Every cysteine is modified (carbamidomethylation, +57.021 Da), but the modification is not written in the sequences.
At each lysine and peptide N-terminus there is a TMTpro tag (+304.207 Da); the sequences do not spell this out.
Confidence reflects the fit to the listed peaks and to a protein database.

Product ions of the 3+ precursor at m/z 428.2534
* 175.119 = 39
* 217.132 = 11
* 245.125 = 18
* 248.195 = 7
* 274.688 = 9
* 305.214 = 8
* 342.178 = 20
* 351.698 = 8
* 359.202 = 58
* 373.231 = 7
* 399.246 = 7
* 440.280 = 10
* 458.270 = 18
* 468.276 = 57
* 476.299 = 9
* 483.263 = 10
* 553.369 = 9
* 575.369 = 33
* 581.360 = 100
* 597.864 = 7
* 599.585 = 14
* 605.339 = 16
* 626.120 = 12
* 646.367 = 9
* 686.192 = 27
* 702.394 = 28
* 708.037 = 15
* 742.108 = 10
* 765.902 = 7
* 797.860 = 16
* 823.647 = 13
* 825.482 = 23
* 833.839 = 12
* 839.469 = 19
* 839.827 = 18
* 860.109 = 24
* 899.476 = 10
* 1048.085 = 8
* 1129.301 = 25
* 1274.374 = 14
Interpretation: YLPFVPSR
ID confidence: 99%
Mods: only the fixed ones
Mass error: -1.7 ppm
Matched intensity: 54%
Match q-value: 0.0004
Source protein: Fibromodulin (FMOD, Q06828)
Taxon: Homo sapiens
Measured neutral mass: 1281.738 Da
Residues whose order the peaks leave open: P6-S7
Fragment ions:
175.119: y1
359.202: y3
458.270: y4
605.339: y5
702.394: y6
351.698: y6++
468.276: b1
581.360: b2
825.482: b4
245.125: y2-NH3
342.178: y3-NH3
440.280: a1
553.369: a2
305.214: cleaved tag

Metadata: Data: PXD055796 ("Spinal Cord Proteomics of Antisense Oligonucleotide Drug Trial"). Species: Homo sapiens. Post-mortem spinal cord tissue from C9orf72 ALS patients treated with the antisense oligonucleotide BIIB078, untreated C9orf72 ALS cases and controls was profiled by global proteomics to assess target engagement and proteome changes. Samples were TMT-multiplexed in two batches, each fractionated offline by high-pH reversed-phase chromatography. The peptides result from digestion with trypsin. Mass spectrometer: Orbitrap Astral. Fragmentation method: HCD.